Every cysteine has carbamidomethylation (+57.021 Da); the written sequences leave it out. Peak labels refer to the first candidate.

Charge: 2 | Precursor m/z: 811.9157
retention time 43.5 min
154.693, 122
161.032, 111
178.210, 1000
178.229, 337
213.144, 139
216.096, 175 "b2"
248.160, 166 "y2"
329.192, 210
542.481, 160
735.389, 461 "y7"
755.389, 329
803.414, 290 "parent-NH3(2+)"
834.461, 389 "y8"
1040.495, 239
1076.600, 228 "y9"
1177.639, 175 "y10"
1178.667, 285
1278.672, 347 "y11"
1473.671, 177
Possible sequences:
1) NTETTK(gg)VTGSLETK (almost certain)
Precursor error: +0.6 ppm; Intensity explained: 42%; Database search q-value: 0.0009; Source protein: Non-selective voltage-gated ion channel VDAC1 (VDAC1, P21796); Residues: 48-61; Measured neutral mass: 1621.817 Da

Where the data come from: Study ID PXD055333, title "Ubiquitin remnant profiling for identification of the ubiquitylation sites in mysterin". The origin of the sample is Homo sapiens. Recorded for this sample: strain: HEK293T; material: cells; genotype: mysterin RING finger mutant (H4014N) overexpression; extract: K-ε-GG ubiquitin remnant peptide enrichment. Digestion protease: trypsin. Setup: Orbitrap Fusion Lumos, HCD.